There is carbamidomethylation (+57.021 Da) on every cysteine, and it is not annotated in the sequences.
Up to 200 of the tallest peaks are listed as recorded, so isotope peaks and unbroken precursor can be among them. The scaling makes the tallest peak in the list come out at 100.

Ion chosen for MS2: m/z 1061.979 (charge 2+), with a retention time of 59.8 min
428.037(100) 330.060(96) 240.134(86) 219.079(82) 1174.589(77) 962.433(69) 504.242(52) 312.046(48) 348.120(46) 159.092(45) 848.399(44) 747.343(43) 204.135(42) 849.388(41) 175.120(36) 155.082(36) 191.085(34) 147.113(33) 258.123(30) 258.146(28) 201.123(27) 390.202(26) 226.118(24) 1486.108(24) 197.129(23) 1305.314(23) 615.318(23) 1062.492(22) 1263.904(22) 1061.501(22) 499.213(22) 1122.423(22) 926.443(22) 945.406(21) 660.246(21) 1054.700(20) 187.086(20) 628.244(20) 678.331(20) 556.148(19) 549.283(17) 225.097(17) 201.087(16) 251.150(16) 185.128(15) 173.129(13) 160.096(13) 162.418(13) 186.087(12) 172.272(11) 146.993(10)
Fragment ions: 147.113: y1 | 155.082: b2-CH4SO | 159.092: Imm-W | 160.096: Imm-W M+1 | 191.085: a2 | 204.135: y2 | 219.079: b2 | 348.120: b3 | 390.202: y4 | 499.213: b6-CH4SO | 504.242: y5 | 747.343: y7 | 848.399: y8 | 945.406: y9-NH3 | 962.433: y9 | 1174.589: y11
Suggested sequence: M[+15.9949]AESGAEAWLVNTGWNGEGK
P(correct): 0.99
Monoisotopic mass: 2121.9426 Da; Cleavages seen: 10 of 19; Order taken from the database: M1-A2, S4-W9, L10-V11, G14-W15, G17-E18

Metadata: Runs appear to be phosphoproteomic analyses (HAMMOC phosphopeptide enrichment) of Klebsiella pneumoniae and a magA-related sample. Cleaved with trypsin.